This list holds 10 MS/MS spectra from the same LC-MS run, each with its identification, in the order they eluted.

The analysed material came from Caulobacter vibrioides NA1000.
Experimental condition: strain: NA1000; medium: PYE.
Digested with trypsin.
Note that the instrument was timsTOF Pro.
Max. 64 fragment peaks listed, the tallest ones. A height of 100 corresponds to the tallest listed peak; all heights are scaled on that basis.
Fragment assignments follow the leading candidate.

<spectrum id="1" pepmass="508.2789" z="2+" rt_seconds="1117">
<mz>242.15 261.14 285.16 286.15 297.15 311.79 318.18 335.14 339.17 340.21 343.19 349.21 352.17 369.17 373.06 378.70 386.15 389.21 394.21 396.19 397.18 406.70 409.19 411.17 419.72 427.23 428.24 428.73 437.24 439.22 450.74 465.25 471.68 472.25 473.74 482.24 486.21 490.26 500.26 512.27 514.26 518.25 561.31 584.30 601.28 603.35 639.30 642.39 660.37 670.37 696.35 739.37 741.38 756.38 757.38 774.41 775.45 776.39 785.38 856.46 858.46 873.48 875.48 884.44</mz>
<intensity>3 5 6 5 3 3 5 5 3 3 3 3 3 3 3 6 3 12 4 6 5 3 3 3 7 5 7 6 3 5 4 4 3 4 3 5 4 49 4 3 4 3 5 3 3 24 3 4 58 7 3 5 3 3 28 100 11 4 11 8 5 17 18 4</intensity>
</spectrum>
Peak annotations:
318.18: y(4)
389.21: y(5) +A
490.26: y(6) +T
603.35: y(7) +L
660.37: y(8) +G
774.41: y(9) +N
873.48: y(10) +V
437.24: y(10)²⁺
242.15: b(3) +AAV
472.25: y(6)-H2O
757.38: y(9)-NH3
378.70: y(9)-H2O²⁺
856.46: y(10)-NH3
428.24: y(10)-H2O²⁺
428.73: y(10)-NH3²⁺
339.17: b(4)-NH3
396.19: b(5)-NH3
285.16: internal AVN
343.19: internal GLTA
Candidate: AAVNGLTAGGGK, 99%
Explained intensity: 64%; Source protein: UDP-N-acetylmuramoylalanine--D-glutamate ligase (murD, B8H096); Taxon: Caulobacter vibrioides; Order not fixed by the main ion series: G9-K12

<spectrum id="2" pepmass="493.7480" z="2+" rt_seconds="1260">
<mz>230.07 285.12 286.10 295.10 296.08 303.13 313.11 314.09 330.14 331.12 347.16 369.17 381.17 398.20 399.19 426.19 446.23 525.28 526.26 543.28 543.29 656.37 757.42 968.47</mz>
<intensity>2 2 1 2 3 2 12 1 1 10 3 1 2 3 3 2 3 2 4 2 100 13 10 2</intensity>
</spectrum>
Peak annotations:
347.16: y(3) +GDR
446.23: y(4) +V
543.29: y(5) +P
656.37: y(6) +L
757.42: y(7) +T
230.07: b(2) +DN
331.12: b(3) +T
330.14: y(3)-NH3
525.28: y(5)-H2O
526.26: y(5)-NH3
313.11: b(3)-H2O
314.09: b(3)-NH3
426.19: b(4)-H2O
303.13: a(3)
369.17: internal PVGD
Candidate: DNTLPVGDR, 99%
Explained intensity: 90%; Source protein: Ferrichrome-iron receptor (CCNA_01856, A0A0H3C999); Taxon: Caulobacter vibrioides; Order not fixed by the main ion series: D1-N2, G7-R9

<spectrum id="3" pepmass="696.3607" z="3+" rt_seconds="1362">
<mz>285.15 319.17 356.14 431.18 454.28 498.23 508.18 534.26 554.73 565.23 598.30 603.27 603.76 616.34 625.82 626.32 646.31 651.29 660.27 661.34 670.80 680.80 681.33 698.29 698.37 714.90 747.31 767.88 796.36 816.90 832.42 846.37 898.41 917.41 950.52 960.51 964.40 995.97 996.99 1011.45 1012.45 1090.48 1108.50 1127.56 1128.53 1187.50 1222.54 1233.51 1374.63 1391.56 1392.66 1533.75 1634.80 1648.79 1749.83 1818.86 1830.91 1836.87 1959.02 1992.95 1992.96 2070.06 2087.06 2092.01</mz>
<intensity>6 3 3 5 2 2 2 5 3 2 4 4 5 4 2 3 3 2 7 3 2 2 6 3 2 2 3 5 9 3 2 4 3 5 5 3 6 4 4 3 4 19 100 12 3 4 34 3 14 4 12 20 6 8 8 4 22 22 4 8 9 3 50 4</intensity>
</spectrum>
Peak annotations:
660.27: y(6)
747.31: y(7) +S
846.37: y(8) +V
917.41: y(9) +A
1127.56: y(11) +PL
1634.80: y(15)
1830.91: y(17) +PV
1959.02: y(18) +K
616.34: b(6)
832.42: b(8) +SE
960.51: b(9) +K
431.18: y(4)-NH3
2087.06: p
Candidate: AGKPVYSEKPLAVSPDDADK, 90%
Explained intensity: 24%; Source protein: MviM-like NAD-dependent oxidoreductase (CCNA_02094, A0A0H3CB32); Taxon: Caulobacter vibrioides; Order not fixed by the main ion series: A1-G2, P4-V5, S7-E8, P10-L11, P15-K20

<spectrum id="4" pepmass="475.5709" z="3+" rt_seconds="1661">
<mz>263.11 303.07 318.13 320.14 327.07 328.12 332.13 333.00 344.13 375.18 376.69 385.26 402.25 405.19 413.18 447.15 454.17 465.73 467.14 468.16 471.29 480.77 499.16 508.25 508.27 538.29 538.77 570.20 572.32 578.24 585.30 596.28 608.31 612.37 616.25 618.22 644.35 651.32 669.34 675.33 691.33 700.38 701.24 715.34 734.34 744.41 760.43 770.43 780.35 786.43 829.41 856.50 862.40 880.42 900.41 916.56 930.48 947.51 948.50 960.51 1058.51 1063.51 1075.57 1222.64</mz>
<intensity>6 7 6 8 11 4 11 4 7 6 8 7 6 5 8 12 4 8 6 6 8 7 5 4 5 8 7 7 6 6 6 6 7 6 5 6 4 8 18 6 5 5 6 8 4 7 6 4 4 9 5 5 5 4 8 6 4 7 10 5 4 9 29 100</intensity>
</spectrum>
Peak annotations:
760.43: y(6)
480.77: y(8)²⁺ +SL
1075.57: y(9) +D
538.29: y(9)²⁺
1222.64: y(10) +F
669.34: y(11)²⁺ +D
471.29: y(4)-H2O
332.13: b(3)-H2O
447.15: b(4)-H2O
Candidate: SDFDSLRDQITK, 90%
Explained intensity: 37%; Order not fixed by the main ion series: S5-L6, R7-K12

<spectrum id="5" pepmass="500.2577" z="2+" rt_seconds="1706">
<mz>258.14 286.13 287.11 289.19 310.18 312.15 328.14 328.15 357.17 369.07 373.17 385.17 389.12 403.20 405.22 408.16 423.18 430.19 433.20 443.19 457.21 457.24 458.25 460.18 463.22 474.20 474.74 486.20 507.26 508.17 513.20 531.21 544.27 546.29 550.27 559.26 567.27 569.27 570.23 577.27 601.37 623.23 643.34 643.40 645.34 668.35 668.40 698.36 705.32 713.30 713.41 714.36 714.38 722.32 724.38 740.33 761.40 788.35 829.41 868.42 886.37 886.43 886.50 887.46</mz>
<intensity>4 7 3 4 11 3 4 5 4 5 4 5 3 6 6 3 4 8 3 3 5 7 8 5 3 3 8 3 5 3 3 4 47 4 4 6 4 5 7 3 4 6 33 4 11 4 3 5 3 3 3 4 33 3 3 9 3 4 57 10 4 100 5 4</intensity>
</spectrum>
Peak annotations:
310.18: y(2) +YK
457.24: y(3) +F
544.27: y(4) +S
643.34: y(5) +V
714.38: y(6) +A
829.41: y(7) +D
886.43: y(8) +G
286.13: b(3) +LGD
868.42: y(8)-H2O
258.14: a(3)
Candidate: LGDAVSFYK, 99%
Explained intensity: 56%; Source protein: Orotidine 5'-phosphate decarboxylase (pyrF, B8GXJ5); Taxon: Caulobacter vibrioides; Order not fixed by the main ion series: Y8-K9

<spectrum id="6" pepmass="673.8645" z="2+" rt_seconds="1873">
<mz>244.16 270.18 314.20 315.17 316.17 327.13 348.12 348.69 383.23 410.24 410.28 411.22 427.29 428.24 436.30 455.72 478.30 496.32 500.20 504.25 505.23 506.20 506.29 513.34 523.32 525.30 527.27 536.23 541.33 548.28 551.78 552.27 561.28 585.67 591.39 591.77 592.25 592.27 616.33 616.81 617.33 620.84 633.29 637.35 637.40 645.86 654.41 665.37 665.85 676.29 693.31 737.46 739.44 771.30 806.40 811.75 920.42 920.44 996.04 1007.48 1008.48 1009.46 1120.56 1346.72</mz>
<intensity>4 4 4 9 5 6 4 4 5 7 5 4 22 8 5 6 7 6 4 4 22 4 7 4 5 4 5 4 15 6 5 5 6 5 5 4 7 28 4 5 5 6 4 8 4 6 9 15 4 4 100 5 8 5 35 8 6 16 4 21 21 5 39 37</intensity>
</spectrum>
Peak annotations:
505.23: y(5)
592.27: y(6) +S
693.31: y(7) +T
806.40: y(8) +I
920.44: y(9) +N
1007.48: y(10) +S
1120.56: y(11) +I
617.33: y(12)²⁺ +L
427.29: b(4)
541.33: b(5) +N
654.41: b(6) +I
676.29: y(7)-NH3
551.78: y(11)-H2O²⁺
552.27: y(11)-NH3²⁺
523.32: b(5)-H2O
637.40: b(6)-NH3
737.46: b(7)-H2O
513.34: a(5)
1346.72: p
1008.48: y(10) M+1
Candidate: ILISNITSSAGDR, 99%
Explained intensity: 62%; Source protein: Endopygalactorunase (CCNA_00608, A0A0H3C448); Taxon: Caulobacter vibrioides; Order not fixed by the main ion series: S9-R13

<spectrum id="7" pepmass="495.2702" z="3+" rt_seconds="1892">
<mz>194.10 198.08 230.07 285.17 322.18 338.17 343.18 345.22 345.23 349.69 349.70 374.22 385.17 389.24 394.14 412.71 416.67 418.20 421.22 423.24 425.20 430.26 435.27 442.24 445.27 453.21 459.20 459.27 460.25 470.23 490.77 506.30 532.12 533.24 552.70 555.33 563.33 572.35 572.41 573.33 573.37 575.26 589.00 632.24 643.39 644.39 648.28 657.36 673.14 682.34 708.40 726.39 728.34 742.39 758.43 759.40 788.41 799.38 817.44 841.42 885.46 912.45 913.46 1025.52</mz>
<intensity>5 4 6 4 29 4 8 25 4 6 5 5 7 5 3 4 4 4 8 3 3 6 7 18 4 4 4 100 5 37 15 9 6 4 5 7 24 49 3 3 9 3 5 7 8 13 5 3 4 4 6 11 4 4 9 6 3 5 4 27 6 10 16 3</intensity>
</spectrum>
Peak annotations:
345.22: y(3) +IGR
459.27: y(4) +N
572.35: y(5) +I
643.39: y(6) +A
758.43: y(7) +D
322.18: b(3) +IAH
435.27: b(4) +L
506.30: b(5) +A
563.33: b(6) +G
726.39: b(7) +Y
841.42: b(8) +D
421.22: b(8)²⁺
912.45: b(9) +A
442.24: y(4)-NH3
555.33: y(5)-NH3
Candidate: IAHLAGYDAINIGR, 99%
Explained intensity: 54%; Source protein: PurR-family transcriptional regulator (CCNA_00609, A0A0H3C549); Taxon: Caulobacter vibrioides; Order not fixed by the main ion series: I1-H3, I12-R14

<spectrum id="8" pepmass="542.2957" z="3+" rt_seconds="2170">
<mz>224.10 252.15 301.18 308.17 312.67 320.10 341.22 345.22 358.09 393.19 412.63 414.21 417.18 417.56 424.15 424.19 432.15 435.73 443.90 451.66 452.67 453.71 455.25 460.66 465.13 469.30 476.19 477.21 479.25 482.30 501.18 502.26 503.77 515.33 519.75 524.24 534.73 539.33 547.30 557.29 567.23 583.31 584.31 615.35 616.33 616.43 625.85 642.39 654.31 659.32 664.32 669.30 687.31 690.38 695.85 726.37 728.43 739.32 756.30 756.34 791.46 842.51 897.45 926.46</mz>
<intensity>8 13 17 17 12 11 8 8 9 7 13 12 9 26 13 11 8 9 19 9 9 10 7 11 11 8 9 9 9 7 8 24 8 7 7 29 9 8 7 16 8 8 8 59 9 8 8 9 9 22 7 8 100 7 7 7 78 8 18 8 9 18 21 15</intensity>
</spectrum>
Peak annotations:
301.18: y(3) +GPK
502.26: y(5) +NS
728.43: y(7) +II
524.24: b(5)
687.31: b(6) +Y
897.45: b(8) +PL
669.30: b(6)-H2O
659.32: a(6)
308.17: internal HGL
341.22: internal IIN
Candidate: THGLDYPLIINSGPK, 90%
Explained intensity: 36%; Source protein: HAD family hydrolase (CCNA_02548, A0A0H3CA24); Taxon: Caulobacter vibrioides; Order not fixed by the main ion series: T1-D5, P7-L8, N11-S12, G13-K15

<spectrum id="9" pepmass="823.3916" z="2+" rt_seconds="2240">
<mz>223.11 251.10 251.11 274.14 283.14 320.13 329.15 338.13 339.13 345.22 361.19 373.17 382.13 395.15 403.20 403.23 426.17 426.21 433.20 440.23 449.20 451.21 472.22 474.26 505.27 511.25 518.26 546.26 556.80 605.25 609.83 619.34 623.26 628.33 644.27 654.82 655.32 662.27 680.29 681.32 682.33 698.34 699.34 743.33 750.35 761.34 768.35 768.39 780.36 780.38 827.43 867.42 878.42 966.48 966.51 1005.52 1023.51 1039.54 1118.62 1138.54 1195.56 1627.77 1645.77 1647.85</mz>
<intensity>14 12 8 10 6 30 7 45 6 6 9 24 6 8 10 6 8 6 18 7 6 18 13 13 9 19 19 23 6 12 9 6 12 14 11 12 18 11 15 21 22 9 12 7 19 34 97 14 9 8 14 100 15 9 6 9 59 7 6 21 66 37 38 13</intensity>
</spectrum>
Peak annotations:
403.23: y(3) +DLR
518.26: y(4) +D
681.32: y(5) +Y
768.35: y(6) +S
867.42: y(7) +V
966.48: y(8) +V
1023.51: y(9) +G
1138.54: y(10) +D
1195.56: y(11) +G
654.82: y(12)²⁺ +L
698.34: y(13)²⁺ +S
251.11: b(2) +SY
338.13: b(3) +S
451.21: b(4) +L
623.26: b(6) +GD
680.29: b(7) +G
878.42: b(9) +VV
750.35: y(6)-H2O
320.13: b(3)-H2O
433.20: b(4)-H2O
605.25: b(6)-H2O
662.27: b(7)-H2O
761.34: b(8)-H2O
223.11: a(2)
1645.77: p
373.17: internal SLGD
655.32: y(12)²⁺ M+1
Candidate: SYSLGDGVVSYDDLR, 99%
Explained intensity: 66%; Source protein: Lipoprotein (CCNA_02021, A0A0H3CAX4); Taxon: Caulobacter vibrioides; Order not fixed by the main ion series: S1-Y2, D13-R15

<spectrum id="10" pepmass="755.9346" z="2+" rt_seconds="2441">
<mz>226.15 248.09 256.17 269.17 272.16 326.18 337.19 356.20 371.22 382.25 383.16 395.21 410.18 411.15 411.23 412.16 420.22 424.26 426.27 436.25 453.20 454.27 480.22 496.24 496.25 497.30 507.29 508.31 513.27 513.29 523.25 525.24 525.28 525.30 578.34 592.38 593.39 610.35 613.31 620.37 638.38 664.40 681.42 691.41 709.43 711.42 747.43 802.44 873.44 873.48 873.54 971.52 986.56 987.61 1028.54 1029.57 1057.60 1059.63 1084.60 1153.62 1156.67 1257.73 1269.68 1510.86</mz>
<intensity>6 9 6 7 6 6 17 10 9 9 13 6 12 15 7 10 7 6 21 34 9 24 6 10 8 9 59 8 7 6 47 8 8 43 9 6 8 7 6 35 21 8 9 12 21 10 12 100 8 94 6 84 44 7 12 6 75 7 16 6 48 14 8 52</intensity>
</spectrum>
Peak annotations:
802.44: y(8)
873.48: y(9) +A
986.56: y(10) +I
1057.60: y(11) +A
1156.67: y(12) +V
454.27: b(5)
525.30: b(6) +A
638.38: b(7) +I
709.43: b(8) +A
337.19: b(4)-H2O
436.25: b(5)-H2O
507.29: b(6)-H2O
620.37: b(7)-H2O
691.41: b(8)-H2O
226.15: a(3)
1510.86: p
272.16: internal TVA
Candidate: GPVTVAIAPYAGGPLK, 90%
Explained intensity: 57%; Source protein: DUF1131 domain-containing protein (CCNA_00058, A0A0H3C558); Taxon: Caulobacter vibrioides; Order not fixed by the main ion series: G1-T4, P9-K16